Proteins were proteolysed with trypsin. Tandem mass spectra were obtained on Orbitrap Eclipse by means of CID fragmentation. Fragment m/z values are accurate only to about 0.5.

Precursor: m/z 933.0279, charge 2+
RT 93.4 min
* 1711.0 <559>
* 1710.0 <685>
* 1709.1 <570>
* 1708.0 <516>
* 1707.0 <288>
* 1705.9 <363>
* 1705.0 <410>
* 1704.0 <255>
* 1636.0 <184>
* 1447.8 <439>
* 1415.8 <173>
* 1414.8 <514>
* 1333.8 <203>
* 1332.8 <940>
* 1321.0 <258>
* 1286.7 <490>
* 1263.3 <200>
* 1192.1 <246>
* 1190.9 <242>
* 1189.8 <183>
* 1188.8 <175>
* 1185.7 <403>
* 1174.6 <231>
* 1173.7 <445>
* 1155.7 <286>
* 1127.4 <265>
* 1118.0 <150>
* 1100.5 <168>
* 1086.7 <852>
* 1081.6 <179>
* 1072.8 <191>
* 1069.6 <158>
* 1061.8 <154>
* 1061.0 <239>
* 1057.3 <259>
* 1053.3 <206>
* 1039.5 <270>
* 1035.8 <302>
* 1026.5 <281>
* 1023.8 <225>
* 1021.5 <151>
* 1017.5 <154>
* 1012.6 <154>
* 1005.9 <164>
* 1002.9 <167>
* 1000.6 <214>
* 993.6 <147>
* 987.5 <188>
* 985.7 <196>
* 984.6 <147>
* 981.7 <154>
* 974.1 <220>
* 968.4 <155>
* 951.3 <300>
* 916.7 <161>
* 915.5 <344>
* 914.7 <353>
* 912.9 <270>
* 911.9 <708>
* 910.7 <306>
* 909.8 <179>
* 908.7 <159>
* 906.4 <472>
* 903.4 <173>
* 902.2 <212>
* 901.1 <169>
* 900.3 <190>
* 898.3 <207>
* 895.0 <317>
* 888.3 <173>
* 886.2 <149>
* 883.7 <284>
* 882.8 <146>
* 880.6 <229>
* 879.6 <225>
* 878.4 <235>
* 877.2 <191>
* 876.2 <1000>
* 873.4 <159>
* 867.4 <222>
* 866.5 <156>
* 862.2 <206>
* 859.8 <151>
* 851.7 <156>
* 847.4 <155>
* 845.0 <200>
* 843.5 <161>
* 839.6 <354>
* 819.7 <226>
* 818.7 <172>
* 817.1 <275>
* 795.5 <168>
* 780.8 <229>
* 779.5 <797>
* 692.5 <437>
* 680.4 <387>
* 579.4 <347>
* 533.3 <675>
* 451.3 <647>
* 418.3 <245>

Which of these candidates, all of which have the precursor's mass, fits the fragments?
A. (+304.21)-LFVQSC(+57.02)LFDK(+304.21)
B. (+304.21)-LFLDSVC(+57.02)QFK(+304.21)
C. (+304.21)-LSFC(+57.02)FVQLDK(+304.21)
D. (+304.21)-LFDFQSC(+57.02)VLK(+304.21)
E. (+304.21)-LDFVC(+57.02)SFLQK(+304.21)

E

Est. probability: 99%
Identified fragments:
y8 1332.8
y6 1086.7
b4 779.5
b2 533.3
y1 451.3
b9 1414.8
b8 1286.7
b7 1173.7
y9 1447.8
y3 692.5
y7 1185.7
b3 680.4
y4 839.6
y2 579.4
b7-H2O 1155.7
b6 1026.5
b1 418.3
b7 M+1 1174.6
y8 M+1 1333.8
b9 M+1 1415.8